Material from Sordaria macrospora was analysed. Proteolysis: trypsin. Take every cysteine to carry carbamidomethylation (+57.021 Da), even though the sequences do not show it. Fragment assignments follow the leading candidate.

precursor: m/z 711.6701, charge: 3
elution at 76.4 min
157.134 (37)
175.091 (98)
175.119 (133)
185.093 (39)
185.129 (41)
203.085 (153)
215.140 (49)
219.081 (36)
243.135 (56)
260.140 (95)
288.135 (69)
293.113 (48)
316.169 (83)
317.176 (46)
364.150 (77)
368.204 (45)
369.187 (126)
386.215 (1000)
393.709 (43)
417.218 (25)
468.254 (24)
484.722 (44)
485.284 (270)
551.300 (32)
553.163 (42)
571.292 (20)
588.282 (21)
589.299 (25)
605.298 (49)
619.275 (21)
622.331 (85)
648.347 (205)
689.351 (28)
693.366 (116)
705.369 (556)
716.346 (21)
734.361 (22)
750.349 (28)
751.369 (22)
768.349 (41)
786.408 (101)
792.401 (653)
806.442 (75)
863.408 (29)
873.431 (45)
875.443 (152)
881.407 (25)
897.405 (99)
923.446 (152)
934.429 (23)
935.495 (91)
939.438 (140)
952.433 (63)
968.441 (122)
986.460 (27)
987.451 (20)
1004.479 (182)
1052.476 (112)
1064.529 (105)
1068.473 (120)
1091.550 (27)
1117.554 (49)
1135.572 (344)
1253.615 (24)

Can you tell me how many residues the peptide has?
Residues: 19.

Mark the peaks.
386.215	y3
792.401	y7
705.369	y6
485.284	y4
648.347	y5
1004.479	y9-64
203.085	b2
875.443	y8-64
939.438	y8
175.119	y1
369.187	y3-17
1068.473	y9
175.091	a2
316.169	b3
364.150	internal AYE
243.135	internal LE
215.140	internal LT
293.113	internal YE
368.204	y3-18
185.129	internal AL
157.134	internal AL-28
881.407	b8
417.218	b4
589.299	b6
468.254	y4-17
934.429	b9-18
734.361	b7-18
571.292	b6-18

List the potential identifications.
1. MALTTAYEALEM[Oxidation]SGYVPNR, 99%

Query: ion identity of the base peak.
It is y3 at m/z 386.215: the last 3 residues (PNR), charge 1+.